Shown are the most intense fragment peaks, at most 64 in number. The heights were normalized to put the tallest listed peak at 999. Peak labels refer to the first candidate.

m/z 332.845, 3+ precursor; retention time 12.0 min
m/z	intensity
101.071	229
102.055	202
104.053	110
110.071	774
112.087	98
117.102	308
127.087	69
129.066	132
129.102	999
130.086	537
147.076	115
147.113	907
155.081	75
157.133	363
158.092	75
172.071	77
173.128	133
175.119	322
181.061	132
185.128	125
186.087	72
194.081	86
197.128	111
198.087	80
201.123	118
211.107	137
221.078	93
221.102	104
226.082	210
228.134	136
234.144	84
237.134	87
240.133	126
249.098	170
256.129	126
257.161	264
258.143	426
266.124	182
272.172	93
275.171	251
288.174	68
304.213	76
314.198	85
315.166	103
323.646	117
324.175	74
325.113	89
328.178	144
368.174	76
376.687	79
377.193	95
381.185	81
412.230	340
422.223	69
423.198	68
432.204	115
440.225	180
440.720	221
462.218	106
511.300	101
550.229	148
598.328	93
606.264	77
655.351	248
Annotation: y1+ = 147.113, y2+ = 275.171, y3+ = 412.230, y4+ = 511.300, y5+ = 598.328, y6+ = 655.351, y6++ = 328.178, b2+ = 228.134, y1-H2O+ = 129.102, y1-NH3+ = 130.086, y2-H2O+ = 257.161, y2-NH3+ = 258.143, y7-NH3++ = 376.687, y8-H2O++ = 440.225, y8-NH3++ = 440.720, b2-NH3+ = 211.107, b4-H2O+ = 381.185, int NG = 172.071, int VH = 237.134, int HQ = 266.124, imm. Q = 101.071, imm. H = 110.071
Peptide call: VQNGSVHQK (99%)
Bonds covered: 7 of 8

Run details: Source organism: Homo sapiens. Sample details: material: cell line; strain: TYKNUCP. Proteins were proteolysed with trypsin. How were the ions fragmented? By HCD.